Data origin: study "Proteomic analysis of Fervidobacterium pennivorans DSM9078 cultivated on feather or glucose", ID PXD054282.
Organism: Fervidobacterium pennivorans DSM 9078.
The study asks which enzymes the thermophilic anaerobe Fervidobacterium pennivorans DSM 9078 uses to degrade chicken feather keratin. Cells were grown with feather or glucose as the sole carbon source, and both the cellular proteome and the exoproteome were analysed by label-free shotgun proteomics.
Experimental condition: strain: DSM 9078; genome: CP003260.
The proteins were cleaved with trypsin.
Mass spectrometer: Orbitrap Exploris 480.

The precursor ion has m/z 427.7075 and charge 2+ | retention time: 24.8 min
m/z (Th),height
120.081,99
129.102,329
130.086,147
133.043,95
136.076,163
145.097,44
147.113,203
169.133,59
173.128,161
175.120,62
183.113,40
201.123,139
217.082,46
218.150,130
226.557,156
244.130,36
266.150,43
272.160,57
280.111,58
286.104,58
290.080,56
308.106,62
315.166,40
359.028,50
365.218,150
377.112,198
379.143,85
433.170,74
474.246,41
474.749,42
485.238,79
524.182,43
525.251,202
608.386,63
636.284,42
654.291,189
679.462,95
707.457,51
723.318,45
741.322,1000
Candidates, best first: {"ISEC(+57.02)FAK": "99%"}
Modified residues: carbamidomethylation on C4 | Chemical formula: C37H59N9O12S | Error: +0.1 ppm | Cleavages seen: 6 of 6 | Observed mass: 853.400 Da
Labelled peaks:
F immonium: 120.081
y1-H2O: 129.102
y1-NH3: 130.086
C(cam) immonium: 133.043
y1: 147.113
a2: 173.128
b2-H2O: 183.113
b2: 201.123
int(SE): 217.082
y2: 218.150
int(C(+57.02)F-CO): 280.111
int(EC(+57.02)): 290.080
int(C(+57.02)F): 308.106
y3: 365.218
int(SEC(+57.02)): 377.112
int(C(+57.02)FA): 379.143
int(SEC(+57.02)F): 524.182
y4: 525.251
y5-H2O: 636.284
y5: 654.291
y6-H2O: 723.318
y6: 741.322